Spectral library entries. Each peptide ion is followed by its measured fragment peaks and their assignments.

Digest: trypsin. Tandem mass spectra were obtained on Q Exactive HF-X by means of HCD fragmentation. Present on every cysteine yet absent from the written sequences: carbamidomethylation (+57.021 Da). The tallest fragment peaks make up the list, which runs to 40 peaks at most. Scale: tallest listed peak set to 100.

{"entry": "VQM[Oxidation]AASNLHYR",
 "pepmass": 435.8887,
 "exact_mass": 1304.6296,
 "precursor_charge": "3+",
 "mz": [105.07, 110.07, 117.10, 120.08, 129.10, 130.09, 136.08, 147.11, 175.12, 187.15, 191.09, 195.08, 199.18, 211.11, 218.15, 219.08, 228.14, 237.13, 249.13, 277.12, 334.14, 338.19, 375.86, 395.21, 396.86, 430.73, 466.25, 473.31, 475.25, 507.77, 539.76, 563.29, 604.32, 605.32, 643.38, 654.35, 706.37, 789.41, 860.45, 931.49],
 "I": [27, 35, 67, 57, 79, 29, 87, 58, 37, 34, 31, 27, 42, 33, 39, 30, 53, 30, 59, 100, 94, 48, 27, 31, 40, 43, 61, 29, 73, 33, 34, 29, 26, 41, 32, 32, 26, 61, 43, 27],
 "ann": ["", "imm(H)", "", "", "", "", "imm(Y)", "", "y(1)", "", "", "", "", "b(2)-NH3", "", "", "b(2)", "", "", "", "", "y(2)", "", "y(6)++", "", "y(7)++", "y(8)++", "", "y(3)", "y(9)-CH4SO++", "y(9)++", "", "", "", "", "", "", "y(6)", "y(7)", "y(8)"]}
Estimated probability: 0.99

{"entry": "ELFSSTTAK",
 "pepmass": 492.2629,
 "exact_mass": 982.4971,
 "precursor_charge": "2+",
 "mz": [110.07, 119.05, 120.08, 129.10, 130.09, 131.08, 136.08, 147.11, 159.08, 175.12, 182.08, 187.11, 192.10, 197.13, 207.12, 215.14, 218.15, 225.13, 228.10, 235.11, 237.13, 243.14, 244.13, 265.12, 269.12, 278.16, 343.22, 371.20, 420.25, 464.20, 484.22, 504.26, 507.28, 527.29, 594.32, 623.30, 641.32, 741.39, 804.38, 967.45],
 "I": [17, 7, 82, 28, 8, 18, 100, 16, 9, 10, 9, 13, 33, 20, 8, 41, 6, 8, 5, 5, 22, 10, 8, 6, 12, 14, 5, 5, 7, 7, 5, 33, 18, 5, 42, 5, 8, 33, 9, 14],
 "ann": ["", "", "imm(F)", "y(1)-H2O", "y(1)-NH3", "", "", "y(1)", "", "", "", "", "", "", "", "a(2)", "y(2)", "b(2)-H2O", "", "", "", "b(2)", "", "", "", "", "", "y(7)++", "y(4)", "", "", "", "y(5)", "", "y(6)", "", "", "y(7)", "", ""]}
Estimated probability: 0.99

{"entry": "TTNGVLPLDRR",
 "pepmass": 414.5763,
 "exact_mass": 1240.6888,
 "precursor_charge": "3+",
 "mz": [110.07, 120.08, 129.10, 130.09, 136.08, 147.11, 157.14, 173.13, 175.11, 175.12, 185.13, 187.15, 199.18, 201.13, 203.11, 215.14, 235.15, 263.14, 271.14, 303.22, 322.71, 328.70, 331.22, 358.23, 385.25, 387.28, 390.21, 405.71, 418.25, 463.29, 487.33, 520.31, 527.28, 531.33, 586.40, 629.41, 644.42, 715.46, 716.44, 810.41],
 "I": [15, 18, 63, 56, 86, 37, 43, 38, 22, 28, 46, 47, 20, 15, 43, 28, 90, 21, 22, 56, 39, 21, 21, 31, 21, 21, 15, 33, 19, 31, 100, 66, 23, 40, 24, 18, 57, 39, 65, 17],
 "ann": ["", "", "", "", "", "", "", "", "a(2)", "y(1)", "", "", "", "", "b(2)", "", "", "", "", "", "", "y(5)++", "y(2)", "", "", "", "", "", "", "y(8)++", "", "y(9)++", "", "", "", "", "", "", "", ""]}
Estimated probability: 0.99